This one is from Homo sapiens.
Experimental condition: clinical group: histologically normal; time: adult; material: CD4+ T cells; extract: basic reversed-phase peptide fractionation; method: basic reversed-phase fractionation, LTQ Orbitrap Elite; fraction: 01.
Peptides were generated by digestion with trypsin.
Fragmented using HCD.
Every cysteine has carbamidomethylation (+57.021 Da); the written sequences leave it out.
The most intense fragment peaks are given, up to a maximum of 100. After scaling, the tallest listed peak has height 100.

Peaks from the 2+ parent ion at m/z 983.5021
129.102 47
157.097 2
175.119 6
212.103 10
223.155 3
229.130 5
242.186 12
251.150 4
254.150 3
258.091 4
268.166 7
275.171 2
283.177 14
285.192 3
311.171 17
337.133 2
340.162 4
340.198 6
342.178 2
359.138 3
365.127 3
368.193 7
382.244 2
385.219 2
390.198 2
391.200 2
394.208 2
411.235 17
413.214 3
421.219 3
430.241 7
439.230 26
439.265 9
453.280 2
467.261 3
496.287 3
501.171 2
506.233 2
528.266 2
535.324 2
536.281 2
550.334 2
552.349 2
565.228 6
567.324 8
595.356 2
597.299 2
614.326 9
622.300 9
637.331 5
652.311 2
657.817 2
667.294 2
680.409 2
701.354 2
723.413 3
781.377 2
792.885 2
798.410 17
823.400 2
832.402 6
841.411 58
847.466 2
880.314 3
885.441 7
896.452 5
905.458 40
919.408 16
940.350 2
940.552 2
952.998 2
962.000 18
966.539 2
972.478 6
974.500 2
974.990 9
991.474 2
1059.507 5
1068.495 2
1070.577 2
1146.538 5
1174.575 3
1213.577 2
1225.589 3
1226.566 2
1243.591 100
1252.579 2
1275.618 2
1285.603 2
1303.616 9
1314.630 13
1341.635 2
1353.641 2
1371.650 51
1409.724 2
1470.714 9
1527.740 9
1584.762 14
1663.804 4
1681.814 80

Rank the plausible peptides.
(carb)-LKPGGVGAPSSSSPSPSPSAR
Assignment confidence: confident, 99%
Other candidates: -

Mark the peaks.
129.10 a_1+, 157.10 b_1+, 175.12 y_1+, 212.10 int. PGG, 229.13 y_2-NH3+, 268.17 b_2-NH3+, 283.18 int. KPG, 285.19 b_2+, 311.17 int. PGGV, 340.20 int. KPGG, 368.19 int. PGGVG, 382.24 b_3+, 413.21 y_4-NH3+, 430.24 y_4+, 439.23 int. PGGVGA, 439.27 b_4+, 496.29 b_5+, 595.36 b_6+, 597.30 y_6-NH3+, 614.33 y_6+, 622.30 y_13++, 657.82 y_14++, 701.35 y_7+, 723.41 b_8+, 781.38 y_8-NH3+, 792.89 y_18++, 798.41 y_8+, 832.40 y_19-H2O++, 841.41 y_19++, 885.44 y_9+, 896.45 b_20++, 905.46 y_20++, 972.48 y_10+, 974.50 prec-H2O++, 974.99 prec-NH3++, 1059.51 y_11+, 1146.54 y_12+, 1225.59 y_13-H2O+, 1226.57 y_13-NH3+, 1243.59 y_13+, 1314.63 y_14+, 1353.64 y_15-H2O+, 1371.65 y_15+, 1470.71 y_16+, 1527.74 y_17+, 1584.76 y_18+, 1663.80 y_19-H2O+, 1681.81 y_19+